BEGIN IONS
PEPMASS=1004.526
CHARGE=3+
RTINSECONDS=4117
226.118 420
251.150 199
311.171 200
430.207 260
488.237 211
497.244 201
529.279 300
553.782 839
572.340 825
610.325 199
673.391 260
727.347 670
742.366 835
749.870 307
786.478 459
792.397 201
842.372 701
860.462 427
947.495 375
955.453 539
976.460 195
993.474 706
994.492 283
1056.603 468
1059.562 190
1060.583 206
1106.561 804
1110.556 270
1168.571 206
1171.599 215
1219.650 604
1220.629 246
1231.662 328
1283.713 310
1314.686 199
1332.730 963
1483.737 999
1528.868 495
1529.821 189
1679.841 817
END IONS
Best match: HLADLAGNSNIILPVPAFNVIN[Deamidated]GGSHAGNK - high, 90%
Calculated mass: 3010.5625 Da
Matched intensity: 67%
Bonds covered: 13 of 29
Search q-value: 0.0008
Residues the ladder does not order: H1-L2, A3-L5, G7-N8, S9-N10, P14-V15, P16-F18, N19-V20, G23-K30
Ion assignments:
727.347 → y8
842.372 → y9
955.453 → y10
1168.571 → y12
1483.737 → y15
742.366 → y15++
1679.841 → y17
1231.662 → y25++
251.150 → b2
311.171 → b6++
792.397 → b8
993.474 → b10
497.244 → b10++
1106.561 → b11
553.782 → b11++
1219.650 → b12
610.325 → b12++
1332.730 → b13
1528.868 → b15
976.460 → b10-NH3
488.237 → b10-H2O++
430.207 → internal PAFN
529.279 → internal PAFNV

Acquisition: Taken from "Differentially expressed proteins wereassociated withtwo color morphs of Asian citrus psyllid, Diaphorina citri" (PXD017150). The sample was sourced from Diaphorina citri. Proteolytic enzyme: trypsin. MS instrument: Q Exactive.